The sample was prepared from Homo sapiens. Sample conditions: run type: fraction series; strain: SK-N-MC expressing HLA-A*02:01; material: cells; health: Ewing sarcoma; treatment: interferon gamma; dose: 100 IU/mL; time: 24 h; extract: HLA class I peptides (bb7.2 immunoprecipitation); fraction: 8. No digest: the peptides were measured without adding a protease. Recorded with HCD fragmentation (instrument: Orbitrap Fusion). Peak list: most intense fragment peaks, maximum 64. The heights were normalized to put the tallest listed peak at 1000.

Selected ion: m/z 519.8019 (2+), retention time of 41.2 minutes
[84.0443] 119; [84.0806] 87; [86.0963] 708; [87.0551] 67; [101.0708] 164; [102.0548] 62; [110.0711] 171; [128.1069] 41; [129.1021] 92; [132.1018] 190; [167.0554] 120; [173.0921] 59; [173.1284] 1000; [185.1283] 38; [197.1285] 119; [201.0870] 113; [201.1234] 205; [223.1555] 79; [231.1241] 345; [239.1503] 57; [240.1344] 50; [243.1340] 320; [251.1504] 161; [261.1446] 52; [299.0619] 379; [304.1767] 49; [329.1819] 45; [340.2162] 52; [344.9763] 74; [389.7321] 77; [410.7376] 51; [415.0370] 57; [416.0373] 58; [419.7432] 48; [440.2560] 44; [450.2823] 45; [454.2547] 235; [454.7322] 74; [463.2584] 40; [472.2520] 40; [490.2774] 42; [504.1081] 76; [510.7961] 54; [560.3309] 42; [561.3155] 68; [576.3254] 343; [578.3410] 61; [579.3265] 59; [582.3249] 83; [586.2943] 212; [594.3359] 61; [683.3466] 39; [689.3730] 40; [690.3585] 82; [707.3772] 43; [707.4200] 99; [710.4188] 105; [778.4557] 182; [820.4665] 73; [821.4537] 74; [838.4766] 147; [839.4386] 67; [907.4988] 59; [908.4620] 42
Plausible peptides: {"SLQKHLAEL": "98%"}
Elemental formula: C46H79N13O14; Precursor mass error: +2.2 ppm; Share of listed intensity explained: 67%; Bonds covered: 7 of 8; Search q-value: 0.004; From protein: Prosaposin (PSAP, P07602); Protein positions: 140-148; Species: Homo sapiens; Residues the ladder does not order: S1-L2
Annotated peaks:
ion	m/z
y1	132.1018
y2	261.1446
y5	582.3249
y6	710.4188
y7	838.4766
y7^2	419.7432
b2	201.1234
b3	329.1819
b5	594.3359
b6	707.4200
b7	778.4557
b7^2	389.7321
b8	907.4988
b8^2	454.2547
y2-H2O	243.1340
y7-H2O	820.4665
y7-NH3	821.4537
y7-H2O^2	410.7376
b5-H2O	576.3254
a2	173.1284
p-H2O^2	510.7961
int AE-CO	173.0921
int LA	185.1283
int AE	201.0870
int HL-CO	223.1555
int HL	251.1504
int KHLA	450.2823
immonium E-H2O	84.0443
immonium K-NH3	84.0806
immonium L/I	86.0963
immonium Q	101.0708
immonium E	102.0548
immonium H	110.0711